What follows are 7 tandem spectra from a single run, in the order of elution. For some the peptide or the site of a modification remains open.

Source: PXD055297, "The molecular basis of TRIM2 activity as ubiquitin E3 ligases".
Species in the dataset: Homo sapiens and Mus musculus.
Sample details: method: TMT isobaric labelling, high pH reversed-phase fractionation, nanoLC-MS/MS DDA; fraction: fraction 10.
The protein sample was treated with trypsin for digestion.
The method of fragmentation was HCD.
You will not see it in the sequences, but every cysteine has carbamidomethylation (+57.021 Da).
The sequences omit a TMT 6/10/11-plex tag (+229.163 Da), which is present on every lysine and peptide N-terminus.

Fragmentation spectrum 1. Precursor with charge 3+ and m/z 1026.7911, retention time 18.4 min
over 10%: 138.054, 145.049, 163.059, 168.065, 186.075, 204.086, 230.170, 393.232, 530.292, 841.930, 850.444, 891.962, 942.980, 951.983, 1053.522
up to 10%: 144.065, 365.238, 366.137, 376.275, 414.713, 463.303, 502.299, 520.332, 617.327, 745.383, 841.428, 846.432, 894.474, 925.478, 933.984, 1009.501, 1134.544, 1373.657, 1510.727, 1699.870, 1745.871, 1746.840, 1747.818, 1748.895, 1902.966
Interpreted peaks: 138.054 -> ox HexNAc fragment, 144.065 -> ox HexNAc fragment, 168.065 -> ox HexNAc-2H2O, 186.075 -> ox HexNAc-H2O, 204.086 -> ox HexNAc, 230.170 -> whole tag, 365.238 -> a1, 366.137 -> ox HexHexNAc, 376.275 -> y1, 393.232 -> b1, 414.713 -> b5-18^2, 463.303 -> y2, 502.299 -> a2, 520.332 -> y3, 530.292 -> b2, 617.327 -> b3, 745.383 -> b4, 846.432 -> b5, 850.444 -> Y0^2, 951.983 -> Y1^2, 1009.501 -> b6, 1053.522 -> Y2^2, 1134.544 -> Y3^2, 1699.870 -> Y0, 1902.966 -> Y1
Interpretation: YHSQTYGN[Glycan:HexNAc2Hex6]GSK
Probability correct: 90%
Backbone bonds with an ion: 9 of 10
Measured neutral mass: 3077.351 Da

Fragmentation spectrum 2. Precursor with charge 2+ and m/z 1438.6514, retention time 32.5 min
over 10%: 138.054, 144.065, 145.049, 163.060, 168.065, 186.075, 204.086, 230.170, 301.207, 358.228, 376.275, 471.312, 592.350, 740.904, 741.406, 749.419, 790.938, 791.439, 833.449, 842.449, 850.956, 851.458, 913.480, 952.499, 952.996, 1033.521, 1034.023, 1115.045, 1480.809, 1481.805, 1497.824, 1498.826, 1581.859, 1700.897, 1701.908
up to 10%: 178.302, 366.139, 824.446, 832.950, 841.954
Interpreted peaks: 138.054 -> ox HexNAc fragment, 144.065 -> ox HexNAc fragment, 168.065 -> ox HexNAc-2H2O, 186.075 -> ox HexNAc-H2O, 204.086 -> ox HexNAc, 230.170 -> whole tag, 301.207 -> b1, 358.228 -> b2, 366.139 -> ox HexHexNAc, 376.275 -> y1, 471.312 -> b3, 592.350 -> y3, 749.419 -> Y0^2, 842.449 -> y5, 850.956 -> Y1^2, 851.458 -> Y1^2 13C, 913.480 -> y6, 952.499 -> Y2^2, 952.996 -> Y2^2 13C, 1033.521 -> Y3^2, 1034.023 -> Y3^2 13C, 1497.824 -> Y0, 1498.826 -> Y0 13C, 1700.897 -> Y1, 1701.908 -> Y1 13C
Interpretation: AGIN[Glycan:HexNAc2Hex6]ASYSEK
Probability correct: 90%
Backbone bonds with an ion: 7 of 9
Measured neutral mass: 2875.288 Da

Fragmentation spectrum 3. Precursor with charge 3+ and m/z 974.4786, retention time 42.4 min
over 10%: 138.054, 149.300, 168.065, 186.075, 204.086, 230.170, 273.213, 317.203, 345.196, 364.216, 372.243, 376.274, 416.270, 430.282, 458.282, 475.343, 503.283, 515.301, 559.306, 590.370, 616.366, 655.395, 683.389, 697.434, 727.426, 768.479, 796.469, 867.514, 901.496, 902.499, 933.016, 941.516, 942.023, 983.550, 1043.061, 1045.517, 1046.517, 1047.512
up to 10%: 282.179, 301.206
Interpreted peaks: 138.054 -> ox HexNAc fragment, 168.065 -> ox HexNAc-2H2O, 186.075 -> ox HexNAc-H2O, 204.086 -> ox HexNAc, 230.170 -> whole tag, 282.179 -> int PAL, 317.203 -> a1, 345.196 -> b1, 364.216 -> y4^2, 376.274 -> y1, 430.282 -> a2, 458.282 -> b2, 475.343 -> y2, 515.301 -> b3, 590.370 -> y3, 655.395 -> a5, 683.389 -> b5, 727.426 -> y4, 768.479 -> a6, 796.469 -> b6, 867.514 -> b7, 901.496 -> y6, 941.516 -> Y0^2, 942.023 -> Y0^2 13C, 1043.061 -> Y1^2
Interpretation: DLGPALANSSHDVK with an N-glycan of about 1038 Da, composition not settled, taking the precursor as the M+1 isotope peak
Probability correct: 90%
Measured neutral mass: 2920.414 Da

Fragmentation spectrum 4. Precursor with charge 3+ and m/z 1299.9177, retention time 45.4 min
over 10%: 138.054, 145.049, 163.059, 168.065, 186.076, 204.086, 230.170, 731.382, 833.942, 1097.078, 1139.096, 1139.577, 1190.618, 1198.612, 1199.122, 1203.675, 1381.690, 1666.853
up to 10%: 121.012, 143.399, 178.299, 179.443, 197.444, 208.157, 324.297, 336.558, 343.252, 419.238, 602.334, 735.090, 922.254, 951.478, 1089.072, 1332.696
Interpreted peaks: 138.054 -> ox HexNAc fragment, 168.065 -> ox HexNAc-2H2O, 186.076 -> ox HexNAc-H2O, 204.086 -> ox HexNAc, 230.170 -> whole tag, 343.252 -> b1, 419.238 -> y3, 602.334 -> y8^2, 731.382 -> y6, 1097.078 -> Y0^2, 1198.612 -> Y1^2, 1199.122 -> Y1^2 13C, 1203.675 -> y8, 1332.696 -> y9
Interpretation: IN[Glycan:HexNAc2Hex8]TTSDEKDPTNPFR isolated at M+2
Probability correct: 90%
Backbone bonds with an ion: 5 of 14
Measured neutral mass: 3896.731 Da (M+2 peak)

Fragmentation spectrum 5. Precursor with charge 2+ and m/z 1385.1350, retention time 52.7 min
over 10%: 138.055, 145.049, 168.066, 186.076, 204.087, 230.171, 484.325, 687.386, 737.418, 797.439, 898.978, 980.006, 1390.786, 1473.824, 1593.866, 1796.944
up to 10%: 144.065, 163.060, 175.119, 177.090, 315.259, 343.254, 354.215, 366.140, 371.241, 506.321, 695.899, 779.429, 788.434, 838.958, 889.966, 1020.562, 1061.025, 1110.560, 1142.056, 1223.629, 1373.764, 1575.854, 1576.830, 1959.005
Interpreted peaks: 138.055 -> ox HexNAc fragment, 144.065 -> ox HexNAc fragment, 168.066 -> ox HexNAc-2H2O, 175.119 -> y1, 186.076 -> ox HexNAc-H2O, 204.087 -> ox HexNAc, 230.171 -> whole tag, 315.259 -> a1, 343.254 -> b1, 354.215 -> y3-17, 366.140 -> ox HexHexNAc, 371.241 -> y3, 484.325 -> y4, 506.321 -> b2, 695.899 -> Y0^2, 797.439 -> Y1^2, 898.978 -> Y2^2, 980.006 -> Y3^2, 1020.562 -> b7, 1061.025 -> Y4^2, 1142.056 -> Y5^2, 1390.786 -> Y0, 1593.866 -> Y1, 1796.944 -> Y2, 1959.005 -> Y3
Interpretation: IYN[Glycan:HexNAc2Hex6]ASELPVR
Probability correct: 90%
Backbone bonds with an ion: 5 of 9
Measured neutral mass: 2768.255 Da

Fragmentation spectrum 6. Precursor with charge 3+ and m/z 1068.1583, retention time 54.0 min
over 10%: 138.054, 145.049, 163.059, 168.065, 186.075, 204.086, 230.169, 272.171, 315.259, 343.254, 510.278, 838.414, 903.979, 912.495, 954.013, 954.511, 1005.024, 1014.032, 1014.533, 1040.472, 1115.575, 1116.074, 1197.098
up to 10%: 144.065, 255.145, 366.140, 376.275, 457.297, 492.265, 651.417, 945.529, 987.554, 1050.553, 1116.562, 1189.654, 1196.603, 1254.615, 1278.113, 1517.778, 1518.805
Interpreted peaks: 138.054 -> ox HexNAc fragment, 144.065 -> ox HexNAc fragment, 168.065 -> ox HexNAc-2H2O, 186.075 -> ox HexNAc-H2O, 204.086 -> ox HexNAc, 230.169 -> whole tag, 255.145 -> y2-17, 272.171 -> y2, 315.259 -> a1, 343.254 -> b1, 366.140 -> ox HexHexNAc, 457.297 -> b2, 492.265 -> y4-18, 510.278 -> y4, 838.414 -> y7, 912.495 -> Y0^2, 1014.032 -> Y1^2, 1014.533 -> Y1^2 13C, 1040.472 -> y9, 1115.575 -> Y2^2, 1116.074 -> Y2^2 13C, 1196.603 -> Y3^2, 1197.098 -> Y3^2 13C, 1254.615 -> y11
Interpretation: IN[Glycan:HexNAc2Hex6]ITISDVNDHTPR
Probability correct: 90%
Backbone bonds with an ion: 7 of 13
Measured neutral mass: 3201.453 Da

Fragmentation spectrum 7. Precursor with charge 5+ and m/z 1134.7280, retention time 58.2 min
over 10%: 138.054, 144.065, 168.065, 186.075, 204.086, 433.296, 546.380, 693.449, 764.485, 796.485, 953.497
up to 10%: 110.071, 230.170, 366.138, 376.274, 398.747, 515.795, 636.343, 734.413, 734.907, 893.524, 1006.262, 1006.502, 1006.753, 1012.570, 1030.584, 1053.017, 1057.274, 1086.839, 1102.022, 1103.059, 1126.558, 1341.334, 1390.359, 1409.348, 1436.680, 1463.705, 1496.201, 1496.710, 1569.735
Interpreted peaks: no assignments
Interpretation: unassigned
Measured neutral mass: 5668.604 Da